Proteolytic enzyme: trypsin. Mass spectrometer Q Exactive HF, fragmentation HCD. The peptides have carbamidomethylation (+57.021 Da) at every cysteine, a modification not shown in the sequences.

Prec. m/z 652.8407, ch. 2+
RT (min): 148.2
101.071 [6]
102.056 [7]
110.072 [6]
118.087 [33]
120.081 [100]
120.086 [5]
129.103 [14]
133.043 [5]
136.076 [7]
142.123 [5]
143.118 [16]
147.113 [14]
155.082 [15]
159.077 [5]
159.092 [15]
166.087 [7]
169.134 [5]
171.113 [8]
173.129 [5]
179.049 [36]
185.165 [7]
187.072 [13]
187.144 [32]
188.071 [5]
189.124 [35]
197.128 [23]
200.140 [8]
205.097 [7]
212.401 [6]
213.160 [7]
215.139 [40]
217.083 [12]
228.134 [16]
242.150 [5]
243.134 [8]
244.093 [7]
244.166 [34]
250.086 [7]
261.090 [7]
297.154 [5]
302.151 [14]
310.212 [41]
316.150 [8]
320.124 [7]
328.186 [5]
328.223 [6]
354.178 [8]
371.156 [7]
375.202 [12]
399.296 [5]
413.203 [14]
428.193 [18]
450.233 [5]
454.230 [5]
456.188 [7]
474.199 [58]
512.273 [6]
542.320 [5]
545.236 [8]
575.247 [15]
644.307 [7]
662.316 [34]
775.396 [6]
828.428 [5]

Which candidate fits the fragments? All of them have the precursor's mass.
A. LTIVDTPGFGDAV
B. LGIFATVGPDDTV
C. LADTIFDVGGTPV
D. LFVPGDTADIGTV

A

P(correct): 0.99
Assignments: 118.09 (y1+ +V), 189.12 (y2+ +A), 662.32 (y7+), 215.14 (b2+ +LT), 328.22 (b3+ +I), 542.32 (b5+ +VD), 171.11 (y2-H2O+), 644.31 (y7-H2O+), 197.13 (b2-H2O+), 310.21 (b3-H2O+), 187.14 (a2+), 244.09 (int GDA), 302.15 (int PGF), 316.15 (int VDT), 320.12 (int FGD), 328.19 (int IVD), 371.16 (int DTPG), 413.20 (int VDTP), 474.20 (int PGFGD), 545.24 (int PGFGDA), 120.08 (imm(F))